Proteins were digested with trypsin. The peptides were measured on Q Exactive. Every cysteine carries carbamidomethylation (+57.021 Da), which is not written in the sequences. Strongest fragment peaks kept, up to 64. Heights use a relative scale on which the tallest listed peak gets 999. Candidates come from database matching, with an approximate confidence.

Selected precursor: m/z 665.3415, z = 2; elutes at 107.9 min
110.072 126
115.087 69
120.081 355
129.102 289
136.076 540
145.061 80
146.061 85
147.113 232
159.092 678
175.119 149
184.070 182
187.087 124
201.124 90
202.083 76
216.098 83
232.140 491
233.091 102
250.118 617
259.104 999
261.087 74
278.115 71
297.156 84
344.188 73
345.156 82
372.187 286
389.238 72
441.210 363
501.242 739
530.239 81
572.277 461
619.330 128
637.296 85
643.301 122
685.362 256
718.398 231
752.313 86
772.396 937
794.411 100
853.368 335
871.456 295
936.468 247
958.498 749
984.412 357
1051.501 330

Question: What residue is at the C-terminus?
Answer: R, arginine.

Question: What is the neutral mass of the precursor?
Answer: 1328.668 Da; that is (m/z − 1.00728) times 2.

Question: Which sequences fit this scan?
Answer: (+43.01)-TGGLSVSLAGPDGR (90%)

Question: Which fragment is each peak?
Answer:
b1 145.061
y1 175.119
b2-H2O 184.070
internal-LS 201.124
b2 202.083
y2 232.140
b3 259.104
b4 372.187
b5-H2O 441.210
y5 501.242
y6 572.277
y7 685.362
y8 772.396
y9 871.456
y10 958.498

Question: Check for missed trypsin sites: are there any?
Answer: None.

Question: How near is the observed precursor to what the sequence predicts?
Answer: By calculation the m/z is 665.3415, which means an error of 0.0 ppm.